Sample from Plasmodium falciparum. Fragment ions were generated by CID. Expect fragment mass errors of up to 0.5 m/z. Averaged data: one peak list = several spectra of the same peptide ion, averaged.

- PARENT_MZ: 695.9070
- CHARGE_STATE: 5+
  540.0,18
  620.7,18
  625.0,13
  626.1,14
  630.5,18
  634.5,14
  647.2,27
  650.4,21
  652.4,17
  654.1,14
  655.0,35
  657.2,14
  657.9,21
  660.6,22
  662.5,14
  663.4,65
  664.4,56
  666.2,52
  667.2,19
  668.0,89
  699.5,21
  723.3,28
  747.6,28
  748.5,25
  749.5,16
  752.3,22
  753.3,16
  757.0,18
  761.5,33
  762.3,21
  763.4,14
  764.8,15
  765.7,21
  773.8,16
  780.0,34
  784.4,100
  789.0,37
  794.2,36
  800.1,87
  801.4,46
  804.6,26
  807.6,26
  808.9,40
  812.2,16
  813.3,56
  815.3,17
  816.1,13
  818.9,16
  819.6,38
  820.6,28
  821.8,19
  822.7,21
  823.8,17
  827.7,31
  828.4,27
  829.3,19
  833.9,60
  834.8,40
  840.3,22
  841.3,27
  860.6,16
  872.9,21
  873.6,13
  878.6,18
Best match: NIKDEFLVDKKNEEEGYDDDTYTS(ph)ERDK 0.30; NIKDEFLVDKKNEEEGYDDDTYT(ph)SERDK 0.25; NIKDEFLVDKKNEEEGYDDDTY(ph)TSERDK 0.20; NIKDEFLVDKKNEEEGYDDDT(ph)YTSERDK 0.15
Fragment assignments, taking the likeliest candidate: 666.2 [b11++] | 815.3 [y6] | 860.6 [b7]